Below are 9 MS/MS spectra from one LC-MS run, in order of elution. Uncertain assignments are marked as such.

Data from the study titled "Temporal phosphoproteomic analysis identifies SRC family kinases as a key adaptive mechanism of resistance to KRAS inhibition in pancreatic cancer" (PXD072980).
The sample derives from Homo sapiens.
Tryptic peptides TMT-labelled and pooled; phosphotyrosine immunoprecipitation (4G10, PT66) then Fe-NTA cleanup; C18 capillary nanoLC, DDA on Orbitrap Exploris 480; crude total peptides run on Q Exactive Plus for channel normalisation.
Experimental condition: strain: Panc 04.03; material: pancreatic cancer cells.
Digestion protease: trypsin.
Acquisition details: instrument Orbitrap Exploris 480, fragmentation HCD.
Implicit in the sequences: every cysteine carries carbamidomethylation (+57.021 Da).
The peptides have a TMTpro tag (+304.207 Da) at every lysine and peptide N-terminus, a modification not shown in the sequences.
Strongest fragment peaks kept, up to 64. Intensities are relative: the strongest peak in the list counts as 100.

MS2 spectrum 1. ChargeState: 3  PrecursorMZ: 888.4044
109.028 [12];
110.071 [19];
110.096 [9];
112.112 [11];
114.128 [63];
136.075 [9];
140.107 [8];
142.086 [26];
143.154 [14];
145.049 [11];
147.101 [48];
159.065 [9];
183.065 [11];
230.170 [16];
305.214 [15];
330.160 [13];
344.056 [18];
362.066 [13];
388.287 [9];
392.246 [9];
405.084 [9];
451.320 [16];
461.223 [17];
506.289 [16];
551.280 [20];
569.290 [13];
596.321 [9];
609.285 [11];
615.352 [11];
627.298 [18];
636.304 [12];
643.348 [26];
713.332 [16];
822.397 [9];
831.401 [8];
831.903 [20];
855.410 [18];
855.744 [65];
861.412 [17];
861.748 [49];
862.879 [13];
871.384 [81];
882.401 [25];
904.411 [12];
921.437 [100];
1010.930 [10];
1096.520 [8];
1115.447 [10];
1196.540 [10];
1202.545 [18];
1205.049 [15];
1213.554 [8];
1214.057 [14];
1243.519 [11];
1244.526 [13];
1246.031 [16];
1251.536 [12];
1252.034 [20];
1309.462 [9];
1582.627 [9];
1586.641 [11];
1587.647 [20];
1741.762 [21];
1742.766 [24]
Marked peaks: 451.320 y1, 636.304 y6^2+, 1741.762 y10, 871.384 y10^2+, 392.246 b1, 506.289 b2, 643.348 b3, 921.437 b5, 461.223 b5^2+, 627.298 y6-18^2+, 862.879 y10-17^2+, 904.411 b5-17, 615.352 a3, 855.410 precursor-98^3+, 882.401 precursor-17^3+, 110.071 imm(H), 136.075 imm(Y), 305.214 intact tag, 855.744 precursor-98^3+ isotope, 1742.766 y10 isotope
Candidate: SNHYDPEEDEEYY[Phospho]RK with an M+1 precursor
Match confidence: low
Other possibilities: SNHYDPEEDEEY[Phospho]YRK with an M+1 precursor, very low
Too few site-determining ions to place the modification firmly.

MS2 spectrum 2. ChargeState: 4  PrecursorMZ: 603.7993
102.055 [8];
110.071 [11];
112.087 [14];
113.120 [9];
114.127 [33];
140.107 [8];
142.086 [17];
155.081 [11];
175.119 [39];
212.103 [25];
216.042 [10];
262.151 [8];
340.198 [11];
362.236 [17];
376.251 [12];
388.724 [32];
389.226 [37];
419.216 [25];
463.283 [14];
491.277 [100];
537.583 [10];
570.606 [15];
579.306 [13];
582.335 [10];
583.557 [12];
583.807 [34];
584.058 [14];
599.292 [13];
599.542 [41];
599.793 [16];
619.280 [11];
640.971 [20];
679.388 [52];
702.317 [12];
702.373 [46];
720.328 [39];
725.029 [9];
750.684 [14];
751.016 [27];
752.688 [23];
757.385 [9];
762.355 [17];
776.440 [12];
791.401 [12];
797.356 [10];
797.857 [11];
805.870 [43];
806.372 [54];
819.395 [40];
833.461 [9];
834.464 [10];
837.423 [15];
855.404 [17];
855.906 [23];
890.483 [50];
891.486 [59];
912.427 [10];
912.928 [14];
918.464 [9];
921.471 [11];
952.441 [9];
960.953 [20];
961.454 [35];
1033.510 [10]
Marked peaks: no assignments
Candidate: not identified

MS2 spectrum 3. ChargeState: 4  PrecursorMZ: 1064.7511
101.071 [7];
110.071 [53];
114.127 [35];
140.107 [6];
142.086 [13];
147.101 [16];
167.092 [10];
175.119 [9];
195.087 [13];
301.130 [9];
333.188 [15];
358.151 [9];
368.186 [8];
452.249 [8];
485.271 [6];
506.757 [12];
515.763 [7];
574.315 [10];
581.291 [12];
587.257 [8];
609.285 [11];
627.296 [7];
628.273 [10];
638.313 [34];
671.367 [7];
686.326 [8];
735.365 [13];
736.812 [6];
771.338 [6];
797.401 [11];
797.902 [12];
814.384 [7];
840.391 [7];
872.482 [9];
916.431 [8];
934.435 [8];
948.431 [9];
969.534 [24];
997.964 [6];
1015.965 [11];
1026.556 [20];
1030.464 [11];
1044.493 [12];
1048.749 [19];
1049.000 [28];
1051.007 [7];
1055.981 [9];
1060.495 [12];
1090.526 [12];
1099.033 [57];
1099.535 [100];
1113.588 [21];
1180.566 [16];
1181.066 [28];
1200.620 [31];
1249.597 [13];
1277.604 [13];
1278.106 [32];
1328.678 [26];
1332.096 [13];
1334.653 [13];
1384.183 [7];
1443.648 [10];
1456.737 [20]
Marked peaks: 175.119 y1, 333.188 y3, 872.482 y8, 969.534 y9, 485.271 y9^2+, 1026.556 y10, 1113.588 y11, 1200.620 y12, 1328.678 y13, 1456.737 y14, 797.401 y15^2+, 1099.033 y21^2+, 1180.566 y22^2+, 1277.604 y24^2+, 452.249 b1, 581.291 b2, 638.313 b3, 735.365 b4, 948.431 b14^2+, 671.367 y6-17, 1090.526 y21-17^2+, 574.315 b3-64, 167.092 int. GH-28, 195.087 int. GH, 301.130 int. HY, 358.151 int. GHY, 101.071 imm(Q), 110.071 imm(H), 797.902 y15^2+ isotope, 1099.535 y21^2+ isotope, 1181.066 y22^2+ isotope, 1278.106 y24^2+ isotope
Candidate: M[Oxidation]EGPPPTY[Phospho]SEVIGHYPGSSFQHQQSSGPPSLLEGTR with an M+1 precursor
Match confidence: medium
Other possibilities: M[Oxidation]EGPPPT[Phospho]YSEVIGHYPGSSFQHQQSSGPPSLLEGTR with an M+1 precursor, very low; M[Oxidation]EGPPPTYS[Phospho]EVIGHYPGSSFQHQQSSGPPSLLEGTR with an M+1 precursor, very low
Too few site-determining ions to place the modification firmly.
Source protein: Protein TMEPAI (PMEPA1, Q969W9)

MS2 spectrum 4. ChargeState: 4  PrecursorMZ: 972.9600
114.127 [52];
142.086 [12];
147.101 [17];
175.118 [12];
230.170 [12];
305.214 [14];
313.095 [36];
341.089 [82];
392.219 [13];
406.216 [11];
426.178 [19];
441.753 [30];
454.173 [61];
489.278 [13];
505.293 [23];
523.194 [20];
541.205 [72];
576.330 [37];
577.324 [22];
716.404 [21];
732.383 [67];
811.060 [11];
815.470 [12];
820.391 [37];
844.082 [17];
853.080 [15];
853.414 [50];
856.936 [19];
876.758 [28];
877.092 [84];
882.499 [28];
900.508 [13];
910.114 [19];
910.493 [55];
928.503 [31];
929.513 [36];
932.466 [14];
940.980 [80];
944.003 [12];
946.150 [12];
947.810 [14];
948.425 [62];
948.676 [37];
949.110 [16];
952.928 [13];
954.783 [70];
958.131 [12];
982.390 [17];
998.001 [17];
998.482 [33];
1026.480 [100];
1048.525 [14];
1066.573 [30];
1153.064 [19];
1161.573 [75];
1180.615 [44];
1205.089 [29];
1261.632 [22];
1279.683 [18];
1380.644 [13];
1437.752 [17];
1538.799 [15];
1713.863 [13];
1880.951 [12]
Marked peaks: 175.118 y1, 489.278 y4, 716.404 y6, 815.470 y7, 929.513 y8, 1066.573 y9, 1180.615 y10, 1279.683 y11, 1437.752 y13, 1538.799 y14, 856.936 y16^2+, 1880.951 y18, 940.980 y18^2+, 998.001 y19^2+, 1048.525 y20^2+, 1161.573 y22^2+, 1205.089 y23^2+, 1261.632 y24^2+, 954.783 y26^3+, 505.293 b2, 576.330 b3, 1026.480 b7, 932.466 y18-17^2+, 1153.064 y22-17^2+, 732.383 b5-98, 928.503 b7-98, 998.482 a7, 313.095 int. PY[Phospho]-28, 341.089 int. PY[Phospho], 454.173 int. PY[Phospho]L, 541.205 int. PY[Phospho]LS, 305.214 intact tag
Candidate: AEASS[Phospho]PVPY[Phospho]LSPETNPASSTSAVNHNVNLTNVR with an M+1 precursor
Match confidence: medium
Other possibilities: AEAS[Phospho]SPVPY[Phospho]LSPETNPASSTSAVNHNVNLTNVR with an M+1 precursor, very low
Too few site-determining ions to place the modification firmly.
Source protein: Tight junction protein 1 (TJP1, Q07157)

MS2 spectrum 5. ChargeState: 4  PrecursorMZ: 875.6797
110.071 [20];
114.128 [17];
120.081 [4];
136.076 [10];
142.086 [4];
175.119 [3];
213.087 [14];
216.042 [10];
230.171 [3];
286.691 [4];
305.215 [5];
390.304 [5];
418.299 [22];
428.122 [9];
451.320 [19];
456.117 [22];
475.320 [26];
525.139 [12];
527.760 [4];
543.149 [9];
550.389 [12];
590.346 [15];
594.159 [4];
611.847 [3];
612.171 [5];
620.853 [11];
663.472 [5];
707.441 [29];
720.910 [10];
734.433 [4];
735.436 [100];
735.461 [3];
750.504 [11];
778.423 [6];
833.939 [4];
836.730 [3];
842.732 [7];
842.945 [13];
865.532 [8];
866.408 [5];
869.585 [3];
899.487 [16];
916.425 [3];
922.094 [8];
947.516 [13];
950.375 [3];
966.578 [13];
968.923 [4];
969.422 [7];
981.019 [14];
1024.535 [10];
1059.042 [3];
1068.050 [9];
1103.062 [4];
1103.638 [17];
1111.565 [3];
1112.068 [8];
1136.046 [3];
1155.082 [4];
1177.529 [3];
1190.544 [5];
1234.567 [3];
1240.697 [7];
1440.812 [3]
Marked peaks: 451.320 y1, 550.389 y2, 663.472 y3, 750.504 y4, 865.532 y5, 966.578 y6, 1103.638 y7, 1240.697 y8, 620.853 y8^2+, 1440.812 y10, 720.910 y10^2+, 778.423 y11^2+, 842.945 y12^2+, 899.487 y13^2+, 981.019 y14^2+, 1024.535 y15^2+, 1068.050 y16^2+, 1111.565 y17^2+, 1155.082 y18^2+, 922.094 y21^3+, 418.299 b1, 475.320 b2, 735.436 b4, 947.516 b6, 1190.544 b7, 611.847 y8-18^2+, 833.939 y12-18^2+, 1059.042 y16-18^2+, 1103.062 y17-17^2+, 390.304 a1, 707.441 a4, 213.087 int. PD, 456.117 int. PDY[Phospho], 543.149 int. PDY[Phospho]S, 110.071 imm(H), 136.076 imm(Y), 216.042 imm(Y(ph)), 305.215 intact tag, 1112.068 y17^2+ isotope
Candidate: IGPYPDY[Phospho]SSSSYIEDSIHHTDSIVK with an M+1 precursor
Match confidence: high
Other possibilities: none
Chemical formula: C141[13C]14H235N32[15N]4O53P; Calculated monoisotopic mass: 3497.6889 Da; Matched intensity: 79%; Source protein: Bone morphogenetic protein receptor type-2 (BMPR2, Q13873)

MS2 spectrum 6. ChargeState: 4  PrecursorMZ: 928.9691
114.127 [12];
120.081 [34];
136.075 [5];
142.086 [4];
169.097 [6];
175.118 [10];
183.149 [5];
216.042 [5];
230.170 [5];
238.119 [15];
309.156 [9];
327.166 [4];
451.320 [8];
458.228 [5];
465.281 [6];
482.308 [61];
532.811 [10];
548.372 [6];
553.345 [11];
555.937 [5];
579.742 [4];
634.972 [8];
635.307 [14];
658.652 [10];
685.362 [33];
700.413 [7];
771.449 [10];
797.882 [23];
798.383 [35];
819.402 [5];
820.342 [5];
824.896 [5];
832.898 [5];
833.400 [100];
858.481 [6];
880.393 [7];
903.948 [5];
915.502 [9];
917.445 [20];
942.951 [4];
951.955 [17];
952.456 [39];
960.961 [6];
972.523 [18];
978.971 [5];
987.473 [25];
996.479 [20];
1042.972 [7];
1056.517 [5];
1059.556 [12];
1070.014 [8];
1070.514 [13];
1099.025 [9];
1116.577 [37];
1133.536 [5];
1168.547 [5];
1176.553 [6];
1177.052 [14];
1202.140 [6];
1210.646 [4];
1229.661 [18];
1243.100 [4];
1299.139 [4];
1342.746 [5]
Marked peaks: 175.118 y1, 482.308 y4, 553.345 y5, 700.413 y6, 771.449 y7, 858.481 y8, 915.502 y9, 972.523 y10, 1059.556 y11, 1116.577 y12, 1229.661 y13, 1342.746 y14, 532.811 b8^2+, 797.882 b12^2+, 833.400 b13^2+, 917.445 b15^2+, 960.961 b16^2+, 996.479 b17^2+, 1070.014 b18^2+, 465.281 y4-17, 951.955 b16-18^2+, 952.456 b16-17^2+, 987.473 b17-18^2+, 1133.536 b20-17^2+, 1176.553 b21-18^2+, 1177.052 b21-17^2+, 169.097 int. PA, 327.166 int. APAS, 120.081 imm(F), 136.075 imm(Y), 216.042 imm(Y(ph)), 798.383 b12^2+ isotope, 1070.514 b18^2+ isotope
Candidate: GPSPRPPATAY[Phospho]DAPASAFGSSLLGSGGSAFAPPLR with an M+1 precursor
Match confidence: high
Other possibilities: none
Chemical formula: C157[13C]7H253N42[15N]2O52P; Calculated monoisotopic mass: 3710.8419 Da; Matched intensity: 72%; Source protein: RelA-associated inhibitor (PPP1R13L, Q8WUF5)

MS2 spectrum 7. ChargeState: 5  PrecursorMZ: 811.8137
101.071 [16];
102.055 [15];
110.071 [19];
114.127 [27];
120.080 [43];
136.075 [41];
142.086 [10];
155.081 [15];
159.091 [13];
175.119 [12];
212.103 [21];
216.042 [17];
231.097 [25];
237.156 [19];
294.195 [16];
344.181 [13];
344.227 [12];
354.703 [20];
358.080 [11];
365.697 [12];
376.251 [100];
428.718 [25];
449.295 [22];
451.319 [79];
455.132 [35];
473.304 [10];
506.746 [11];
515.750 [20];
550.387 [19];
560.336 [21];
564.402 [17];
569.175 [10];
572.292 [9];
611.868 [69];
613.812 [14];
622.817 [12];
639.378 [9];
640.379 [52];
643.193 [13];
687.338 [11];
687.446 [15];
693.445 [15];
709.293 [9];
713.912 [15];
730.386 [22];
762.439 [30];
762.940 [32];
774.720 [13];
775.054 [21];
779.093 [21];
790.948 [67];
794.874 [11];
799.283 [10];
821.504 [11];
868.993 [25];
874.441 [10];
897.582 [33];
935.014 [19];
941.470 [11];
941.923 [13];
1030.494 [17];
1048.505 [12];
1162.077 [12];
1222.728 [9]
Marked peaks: 451.319 y1, 550.387 y2, 687.446 y3, 344.227 y3^2+, 897.582 y5, 449.295 y5^2+, 1222.728 y8, 611.868 y8^2+, 640.379 y9^2+, 713.912 y10^2+, 762.439 y11^2+, 790.948 y12^2+, 868.993 y14^2+, 376.251 b1, 473.304 b2, 730.386 b4, 874.441 b6, 1030.494 b8-98, 155.081 int. GP, 212.103 int. NP, 231.097 int. TE, 344.181 int. ITE, 102.055 imm(E), 110.071 imm(H), 120.080 imm(F), 136.075 imm(Y), 762.940 y11^2+ isotope
Candidate: APPCSGS[Phospho]SITEIINPNYMGVGPFGPPMPLHVK with an M+2 precursor
Match confidence: low
Other possibilities: APPCSGSS[Phospho]ITEIINPNYMGVGPFGPPMPLHVK with an M+2 precursor, very low; APPCS[Phospho]GSSITEIINPNYMGVGPFGPPMPLHVK with an M+2 precursor, very low; APPCSGSSIT[Phospho]EIINPNYMGVGPFGPPMPLHVK with an M+2 precursor, very low
Too few site-determining ions to place the modification firmly.
Source protein: Phosphatidylinositol 3,4,5-trisphosphate 5-phosphatase 1 (INPP5D, Q92835)

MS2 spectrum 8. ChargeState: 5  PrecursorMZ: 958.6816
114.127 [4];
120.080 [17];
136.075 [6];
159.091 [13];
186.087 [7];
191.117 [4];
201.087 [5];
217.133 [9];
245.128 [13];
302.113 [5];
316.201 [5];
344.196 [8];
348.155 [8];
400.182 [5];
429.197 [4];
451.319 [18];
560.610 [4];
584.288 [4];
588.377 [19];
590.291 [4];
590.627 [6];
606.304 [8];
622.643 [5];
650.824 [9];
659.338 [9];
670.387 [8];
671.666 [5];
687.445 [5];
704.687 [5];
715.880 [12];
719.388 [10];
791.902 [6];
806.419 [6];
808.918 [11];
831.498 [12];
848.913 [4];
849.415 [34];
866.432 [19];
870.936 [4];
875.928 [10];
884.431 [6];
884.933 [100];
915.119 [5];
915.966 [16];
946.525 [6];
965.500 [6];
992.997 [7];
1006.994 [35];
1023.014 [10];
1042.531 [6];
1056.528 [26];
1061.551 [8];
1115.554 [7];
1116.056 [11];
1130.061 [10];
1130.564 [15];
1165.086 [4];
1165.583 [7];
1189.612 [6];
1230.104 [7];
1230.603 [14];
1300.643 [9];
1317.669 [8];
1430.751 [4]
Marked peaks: 451.319 y1, 588.377 y2, 687.445 y3, 831.498 y5, 946.525 y6, 1061.551 y7, 1189.612 y8, 1317.669 y9, 659.338 y9^2+, 1430.751 y10, 715.880 y10^2+, 808.918 y11^2+, 866.432 y12^2+, 915.966 y13^2+, 965.500 y14^2+, 1023.014 y15^2+, 1115.554 y17^2+, 1165.086 y18^2+, 606.304 b3, 719.388 b4, 806.419 b5, 670.387 b7^2+, 791.902 b8^2+, 849.415 b9^2+, 884.933 b10^2+, 1006.994 b12^2+, 1056.528 b13^2+, 1130.061 b14^2+, 1165.583 b15^2+, 1230.104 b16^2+, 1300.643 y9-17, 650.824 y9-17^2+, 875.928 b10-18^2+, 186.087 int. NA, 201.087 int. AE, 217.133 int. PF-28, 245.128 int. PF, 302.113 int. DW, 344.196 int. PFV, 348.155 int. FAE, 400.182 int. VNAD, 429.197 int. DVVD, 120.080 imm(F), 136.075 imm(Y), 159.091 imm(W), 1116.056 y17^2+ isotope, 1130.564 b14^2+ isotope, 1230.603 b16^2+ isotope
Candidate: EGDLSTKY[Phospho]DAPFVFAEVNADVVDWIQQDDGSVHK with an M+2 precursor
Match confidence: high
Other possibilities: none
Chemical formula: C193[13C]21H324N45[15N]6O70P; Calculated monoisotopic mass: 4786.3625 Da; Matched intensity: 88%; Source protein: Protein-glutamine gamma-glutamyltransferase 2 (TGM2, P21980)

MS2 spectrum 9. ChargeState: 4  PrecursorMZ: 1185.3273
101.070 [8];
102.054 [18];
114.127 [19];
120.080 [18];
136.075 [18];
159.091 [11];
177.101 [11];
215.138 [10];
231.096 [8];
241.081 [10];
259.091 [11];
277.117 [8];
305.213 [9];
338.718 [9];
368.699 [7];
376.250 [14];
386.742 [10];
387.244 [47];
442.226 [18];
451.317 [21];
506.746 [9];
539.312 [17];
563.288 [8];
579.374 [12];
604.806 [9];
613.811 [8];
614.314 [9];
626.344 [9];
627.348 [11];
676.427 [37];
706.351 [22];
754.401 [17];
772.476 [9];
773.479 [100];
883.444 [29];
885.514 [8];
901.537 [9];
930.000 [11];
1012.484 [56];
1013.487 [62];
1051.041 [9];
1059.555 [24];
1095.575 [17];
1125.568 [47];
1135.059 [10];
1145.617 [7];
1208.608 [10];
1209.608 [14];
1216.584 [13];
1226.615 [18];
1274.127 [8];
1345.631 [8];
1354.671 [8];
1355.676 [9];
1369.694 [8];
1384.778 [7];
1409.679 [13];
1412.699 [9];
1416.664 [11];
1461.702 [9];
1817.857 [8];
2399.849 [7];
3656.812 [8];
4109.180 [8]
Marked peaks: 451.317 y1, 579.374 y2, 676.427 y3, 338.718 y3^2+, 773.479 y4, 387.244 y4^2+, 901.537 y6, 101.070 imm(Q), 102.054 imm(E), 120.080 imm(F), 136.075 imm(Y), 159.091 imm(W), 305.213 intact tag
Candidate: FLSTY[Phospho]DGAETLCLEDIYTENVLEVWADVGM[Oxidation]AGPPQK with an M+2 precursor
Match confidence: low
Other possibilities: FLSTYDGAETLCLEDIY[Phospho]TENVLEVWADVGM[Oxidation]AGPPQK with an M+2 precursor, very low
Too few site-determining ions to place the modification firmly.